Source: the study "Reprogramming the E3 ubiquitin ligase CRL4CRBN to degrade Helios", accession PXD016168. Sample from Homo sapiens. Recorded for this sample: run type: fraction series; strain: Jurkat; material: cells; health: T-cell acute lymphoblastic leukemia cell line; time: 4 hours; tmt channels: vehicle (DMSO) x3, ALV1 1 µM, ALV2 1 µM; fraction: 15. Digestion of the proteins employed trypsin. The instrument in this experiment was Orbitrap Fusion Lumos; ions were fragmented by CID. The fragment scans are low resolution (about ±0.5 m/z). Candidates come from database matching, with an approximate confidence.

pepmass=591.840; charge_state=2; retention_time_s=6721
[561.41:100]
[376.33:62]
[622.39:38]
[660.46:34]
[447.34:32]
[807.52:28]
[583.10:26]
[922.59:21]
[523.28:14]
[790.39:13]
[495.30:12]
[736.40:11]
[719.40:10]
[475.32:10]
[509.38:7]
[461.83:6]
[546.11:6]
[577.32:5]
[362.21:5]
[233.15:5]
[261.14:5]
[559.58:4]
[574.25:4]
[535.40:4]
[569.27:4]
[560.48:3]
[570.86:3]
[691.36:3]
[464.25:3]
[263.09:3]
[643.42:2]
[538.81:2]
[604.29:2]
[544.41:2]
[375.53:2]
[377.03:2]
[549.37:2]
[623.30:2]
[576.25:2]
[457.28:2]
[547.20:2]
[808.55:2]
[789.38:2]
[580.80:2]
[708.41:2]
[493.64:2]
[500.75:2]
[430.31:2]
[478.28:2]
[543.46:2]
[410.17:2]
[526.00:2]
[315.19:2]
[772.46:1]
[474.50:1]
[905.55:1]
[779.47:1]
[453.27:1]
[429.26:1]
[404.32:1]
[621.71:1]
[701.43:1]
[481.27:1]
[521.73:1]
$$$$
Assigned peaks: 376.33 y1 +K[TMT6plex]; 447.34 y2 +A; 561.41 y3 +N; 660.46 y4 +V; 807.52 y5 +F; 922.59 y6 +D; 461.83 y6^2; 535.40 y7^2 +F; 261.14 b2 +LF; 523.28 b4 +DF; 622.39 b5 +V; 736.40 b6 +N; 544.41 y3-NH3; 643.42 y4-NH3; 604.29 b5-H2O; 719.40 b6-NH3; 790.39 b7-NH3; 233.15 a2; 495.30 a4; 583.10 parent-H2O^2; 623.30 b5 13C; 808.55 y5 13C
Match: LFDFVNAK[TMT6plex]
Probability: 0.99
Modifications: a TMT 6/10/11-plex tag on K8; Calculated mass: 1181.6647 Da; Matched intensity: 80%; Backbone bonds with an ion: 7 of 7; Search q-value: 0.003; Protein: FACT complex subunit SSRP1 (SSRP1, Q08945); Location: 414-421; Observed mass: 1181.665 Da; Residues whose order the peaks leave open: none